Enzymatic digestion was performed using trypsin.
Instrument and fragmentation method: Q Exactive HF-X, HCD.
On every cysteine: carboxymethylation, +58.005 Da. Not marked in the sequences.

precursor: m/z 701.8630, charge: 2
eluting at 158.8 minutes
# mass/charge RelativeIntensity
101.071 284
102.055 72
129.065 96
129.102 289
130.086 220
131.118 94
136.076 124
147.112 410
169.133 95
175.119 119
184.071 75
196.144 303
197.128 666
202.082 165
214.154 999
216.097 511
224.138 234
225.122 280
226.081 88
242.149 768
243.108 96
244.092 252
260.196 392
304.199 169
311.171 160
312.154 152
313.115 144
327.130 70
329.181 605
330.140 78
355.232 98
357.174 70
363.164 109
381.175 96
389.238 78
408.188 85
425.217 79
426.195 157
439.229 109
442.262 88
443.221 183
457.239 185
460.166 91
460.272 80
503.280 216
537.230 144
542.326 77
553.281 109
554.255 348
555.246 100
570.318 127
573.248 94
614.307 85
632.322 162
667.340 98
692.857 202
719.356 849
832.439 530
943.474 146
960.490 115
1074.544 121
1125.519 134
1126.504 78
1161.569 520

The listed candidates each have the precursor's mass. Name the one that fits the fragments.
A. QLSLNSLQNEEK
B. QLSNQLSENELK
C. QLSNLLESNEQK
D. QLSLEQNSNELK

QLSNQLSENELK (B). b and y ion matches: 6 for A, 13 for B, 7 for C and 9 for D.

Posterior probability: 0.99
Fragment ions: 147.112 y1; 260.196 y2; 389.238 y3; 503.280 y4; 632.322 y5; 719.356 y6; 832.439 y7; 960.490 y8; 1074.544 y9; 1161.569 y10; 242.149 b2; 329.181 b3; 443.221 b4; 129.102 y1-H2O; 130.086 y1-NH3; 614.307 y5-H2O; 943.474 y8-NH3; 224.138 b2-H2O; 225.122 b2-NH3; 311.171 b3-H2O; 312.154 b3-NH3; 425.217 b4-H2O; 426.195 b4-NH3; 554.255 b5-NH3; 667.340 b6-NH3; 1125.519 b10-H2O; 1126.504 b10-NH3; 101.071 a1; 214.154 a2; 692.857 parent-H2O^2; 184.071 int(SN-H2O); 202.082 int(SN); 216.097 int(EN-CO); 226.081 int(EN-H2O); 243.108 int(NQ); 244.092 int(EN); 330.140 int(SNQ); 357.174 int(NEL); 460.166 int(SENE); 102.055 immonium E